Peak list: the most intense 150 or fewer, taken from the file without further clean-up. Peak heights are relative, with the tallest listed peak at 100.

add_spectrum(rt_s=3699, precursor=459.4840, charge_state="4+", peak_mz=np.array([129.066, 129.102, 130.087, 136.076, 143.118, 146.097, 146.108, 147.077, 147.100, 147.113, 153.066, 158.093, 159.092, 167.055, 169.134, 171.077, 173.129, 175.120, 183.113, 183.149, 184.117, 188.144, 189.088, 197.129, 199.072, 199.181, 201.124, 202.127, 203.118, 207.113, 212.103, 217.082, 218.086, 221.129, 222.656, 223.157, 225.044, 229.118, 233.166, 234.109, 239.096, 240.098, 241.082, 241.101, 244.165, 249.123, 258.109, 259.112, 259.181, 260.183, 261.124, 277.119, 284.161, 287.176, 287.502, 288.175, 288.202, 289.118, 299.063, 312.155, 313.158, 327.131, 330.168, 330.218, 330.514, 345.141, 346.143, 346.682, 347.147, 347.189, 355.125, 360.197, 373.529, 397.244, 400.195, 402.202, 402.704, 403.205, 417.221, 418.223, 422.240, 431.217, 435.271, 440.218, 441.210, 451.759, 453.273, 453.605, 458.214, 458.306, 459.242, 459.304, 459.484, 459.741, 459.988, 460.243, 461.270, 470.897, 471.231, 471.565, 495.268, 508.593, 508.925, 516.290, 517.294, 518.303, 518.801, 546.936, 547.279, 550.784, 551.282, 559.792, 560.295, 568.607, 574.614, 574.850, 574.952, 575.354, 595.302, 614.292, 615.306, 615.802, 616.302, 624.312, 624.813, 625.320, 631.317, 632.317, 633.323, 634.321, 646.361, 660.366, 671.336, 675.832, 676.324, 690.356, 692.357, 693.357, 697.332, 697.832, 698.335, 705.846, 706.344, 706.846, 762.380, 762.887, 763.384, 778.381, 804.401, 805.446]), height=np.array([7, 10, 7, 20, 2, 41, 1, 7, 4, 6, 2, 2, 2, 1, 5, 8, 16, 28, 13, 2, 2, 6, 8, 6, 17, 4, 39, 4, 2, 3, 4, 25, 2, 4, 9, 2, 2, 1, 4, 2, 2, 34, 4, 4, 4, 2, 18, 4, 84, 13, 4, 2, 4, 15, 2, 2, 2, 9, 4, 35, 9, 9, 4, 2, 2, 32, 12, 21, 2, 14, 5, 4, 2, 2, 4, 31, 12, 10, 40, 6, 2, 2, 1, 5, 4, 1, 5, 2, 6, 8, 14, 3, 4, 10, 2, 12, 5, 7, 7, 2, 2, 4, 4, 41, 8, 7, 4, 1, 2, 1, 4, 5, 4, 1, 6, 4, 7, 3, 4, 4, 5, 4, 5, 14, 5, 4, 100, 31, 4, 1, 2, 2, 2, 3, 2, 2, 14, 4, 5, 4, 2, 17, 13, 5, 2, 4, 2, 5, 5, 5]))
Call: [Delta:H(2)C(2)]-LGDLYEEEMRELRR
Chance of being right: 85%
Other candidates: something unlisted (15%)
Calculated mass: 1833.9043 Da
Bond coverage: 10 of 13
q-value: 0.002
Measured neutral mass: 1833.907 Da
Ions assigned:
136.076 Y immonium
158.093 y1-NH3+
169.134 a2+
175.120 y1+
197.129 b2+
222.656 y3++
223.157 y3++ M+1
284.161 a3+
287.176 y4++
287.502 y6+++
312.155 b3+
313.158 b3+ M+1
330.514 y7+++
373.529 y8+++
422.240 y6-NH3++
459.484 p++++
470.897 y10+++
471.231 y10+++ M+1
471.565 y10+++ M+2
495.268 y7++
508.593 y11+++
508.925 y11+++ M+1
546.936 y12+++
550.784 y8-H2O++
551.282 y8-NH3++
559.792 y8++
560.295 y8++ M+1
615.306 y9-H2O++
615.802 y9-H2O++ M+1
616.302 y9-H2O++ M+2
624.312 y9++
624.813 y9++ M+1
625.320 y9++ M+2
697.332 y10-NH3++
697.832 y10-NH3++ M+1
698.335 y10-NH3++ M+2
705.846 y10++
706.344 y10++ M+1
706.846 y10++ M+2
762.380 y11++

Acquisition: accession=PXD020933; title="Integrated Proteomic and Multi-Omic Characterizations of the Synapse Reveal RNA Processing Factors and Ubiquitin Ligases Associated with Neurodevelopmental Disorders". The study's record names Homo sapiens and Mus musculus. Sample details: strain: hiPSC-derived induced neurons; material: induced neurons; time: 3 weeks; extract: postsynaptic density fraction. Protease for the digest: trypsin. Spectra were recorded on Q Exactive using HCD fragmentation.